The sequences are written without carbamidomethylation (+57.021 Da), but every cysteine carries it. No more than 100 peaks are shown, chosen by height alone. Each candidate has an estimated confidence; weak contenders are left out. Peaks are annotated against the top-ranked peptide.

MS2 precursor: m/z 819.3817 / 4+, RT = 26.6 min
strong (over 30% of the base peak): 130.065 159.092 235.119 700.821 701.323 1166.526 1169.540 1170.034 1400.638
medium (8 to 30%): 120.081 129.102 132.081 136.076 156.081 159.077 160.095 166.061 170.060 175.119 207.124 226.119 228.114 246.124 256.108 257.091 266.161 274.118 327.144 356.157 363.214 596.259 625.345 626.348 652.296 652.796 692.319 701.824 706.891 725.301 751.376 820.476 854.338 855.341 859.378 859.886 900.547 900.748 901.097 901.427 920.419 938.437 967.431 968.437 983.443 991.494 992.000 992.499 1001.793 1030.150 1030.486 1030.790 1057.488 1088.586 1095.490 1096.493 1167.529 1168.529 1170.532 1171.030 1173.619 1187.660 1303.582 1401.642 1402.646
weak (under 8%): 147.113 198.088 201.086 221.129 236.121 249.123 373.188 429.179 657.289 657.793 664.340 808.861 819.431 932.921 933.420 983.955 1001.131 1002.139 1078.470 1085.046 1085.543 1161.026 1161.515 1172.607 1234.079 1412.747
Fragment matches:
  175.119 y1 +R
  596.259 y4 +NFC
  725.301 y5 +E
  854.338 y6 +E
  967.431 y7 +L
  1095.490 y8 +Q
  1166.526 y9 +A
  1303.582 y10 +H
  652.296 y10^2
  1400.638 y11 +P
  700.821 y11^2
  808.861 y13^2 +SE
  859.378 y14^2 +T
  932.921 y15^2 +F
  983.443 y16^2 +T
  1169.540 y19^2 +PQF
  900.748 y22^3 +PHK
  1001.131 y25^3 +AET
  1030.150 y26^3 +S
  274.118 b2 +WS
  1078.470 y8-17
  692.319 y11-17^2
  256.108 b2-18
  327.144 b3-18
  920.419 b8-17
  246.124 a2
  159.077 SA internal
  201.086 AE internal
  207.124 PH-28 internal
  221.129 FT-28 internal
  226.119 PQ internal
  235.119 PH internal
  249.123 FT internal
  266.161 HK internal
  363.214 PHK internal
  373.188 PQF internal
  120.081 imm F
  159.092 imm W
  160.095 imm W 13C
  236.121 PH internal 13C
  652.796 y10^2 13C
  701.323 y11^2 13C
  701.824 y11^2 13C2
  855.341 y6 13C
  859.886 y14^2 13C
  933.420 y15^2 13C
  968.437 y7 13C
  1030.486 y26^3 13C
  1096.493 y8 13C
  1167.529 y9 13C
  1168.529 y9 13C2
  1170.034 y19^2 13C
  1170.532 y19^2 13C2
  1171.030 y19^2 13C3
  1401.642 y11 13C
  1402.646 y11 13C2
Call: WSAETPHKPQFTFTSEPHAQLEENFCR
How sure: near certain, 99%
Theoretical neutral mass: 3273.4938 Da
Intensity explained: 68%
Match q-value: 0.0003
Species: Homo sapiens
Precursor neutral mass: 3273.498 Da

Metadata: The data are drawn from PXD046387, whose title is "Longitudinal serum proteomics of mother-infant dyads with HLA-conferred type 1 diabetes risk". The sample analysed here came from Homo sapiens. Sample details: material: cord blood serum; clinical group: HLA-conferred type 1 diabetes risk; time: birth. Proteolytic enzyme: trypsin. The instrument in this experiment was Q Exactive HF; ions were fragmented by HCD.